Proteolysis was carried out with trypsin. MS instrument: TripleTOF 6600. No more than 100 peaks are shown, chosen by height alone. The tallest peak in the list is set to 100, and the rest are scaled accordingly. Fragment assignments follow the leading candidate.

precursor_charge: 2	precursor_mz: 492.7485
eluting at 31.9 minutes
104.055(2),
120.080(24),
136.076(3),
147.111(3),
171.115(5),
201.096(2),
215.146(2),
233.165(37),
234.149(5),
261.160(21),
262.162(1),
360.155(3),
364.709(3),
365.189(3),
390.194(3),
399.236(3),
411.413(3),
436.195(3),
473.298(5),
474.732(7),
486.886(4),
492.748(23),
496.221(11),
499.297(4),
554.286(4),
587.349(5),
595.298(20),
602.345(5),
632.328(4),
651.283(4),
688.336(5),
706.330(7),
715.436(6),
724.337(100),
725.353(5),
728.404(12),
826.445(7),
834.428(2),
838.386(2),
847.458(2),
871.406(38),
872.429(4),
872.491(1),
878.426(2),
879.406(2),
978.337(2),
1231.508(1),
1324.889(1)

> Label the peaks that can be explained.
147.111 → y1
234.149 → y2
365.189 → y3
496.221 → y4
595.298 → y5
724.337 → y6
871.406 → y7
261.160 → b2
838.386 → b7
706.330 → y6-H2O
233.165 → a2
492.748 → prec^2
104.055 → imm M
120.080 → imm F
262.162 → b2 isotope

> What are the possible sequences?
- LFEVMMSK - 99%

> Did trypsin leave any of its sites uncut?
Zero missed sites.

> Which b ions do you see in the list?
b2 and b7.

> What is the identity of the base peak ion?
m/z 724.337 corresponds to y6, i.e. the last 6 residues (EVMMSK), charge 1+.